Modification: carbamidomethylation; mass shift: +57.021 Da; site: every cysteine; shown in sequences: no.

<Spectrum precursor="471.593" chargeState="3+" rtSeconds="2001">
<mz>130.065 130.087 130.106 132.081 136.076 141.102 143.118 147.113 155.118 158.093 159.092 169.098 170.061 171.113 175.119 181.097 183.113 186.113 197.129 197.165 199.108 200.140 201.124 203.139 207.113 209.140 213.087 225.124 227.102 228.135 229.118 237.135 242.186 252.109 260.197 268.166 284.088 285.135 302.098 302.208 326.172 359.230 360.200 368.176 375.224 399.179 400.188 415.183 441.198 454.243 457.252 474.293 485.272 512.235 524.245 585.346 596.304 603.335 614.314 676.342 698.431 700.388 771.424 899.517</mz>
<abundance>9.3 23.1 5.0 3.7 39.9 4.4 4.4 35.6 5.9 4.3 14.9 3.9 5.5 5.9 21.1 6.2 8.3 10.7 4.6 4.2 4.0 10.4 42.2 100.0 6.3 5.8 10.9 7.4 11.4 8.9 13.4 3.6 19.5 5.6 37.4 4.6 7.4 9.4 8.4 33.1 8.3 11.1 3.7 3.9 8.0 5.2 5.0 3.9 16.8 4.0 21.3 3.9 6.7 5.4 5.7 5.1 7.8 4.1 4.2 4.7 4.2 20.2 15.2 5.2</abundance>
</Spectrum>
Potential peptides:
  VEGDLKAPEVDLK 0.50
  VEGDLKAPEVDIK 0.50
Neutral mass: 1411.757 Da
Fragment matches (first sequence):
| m/z | ion |
|---|---|
| 147.113 | y(1) |
| 260.197 | y(2) |
| 375.224 | y(3) |
| 474.293 | y(4) |
| 603.335 | y(5) |
| 700.388 | y(6) |
| 771.424 | y(7) |
| 899.517 | y(8) |
| 229.118 | b(2) |
| 130.087 | y(1)-17 |
| 242.186 | y(2)-18 |
| 201.124 | a(2) |
| 284.088 | internal EGD-18 |
| 302.098 | internal EGD |
| 326.172 | internal PEV |
| 415.183 | internal EGDL |
| 441.198 | internal PEVD |

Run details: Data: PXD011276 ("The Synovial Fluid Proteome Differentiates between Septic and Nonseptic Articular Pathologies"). The sample was sourced from Equus caballus. The sample: material: synovial fluid; health: healthy; collection: post mortem, abattoir; extract: ProteoMiner low-abundance protein enrichment, on-bead tryptic digest. Proteolytic enzyme: trypsin. The spectra were recorded on Q Exactive.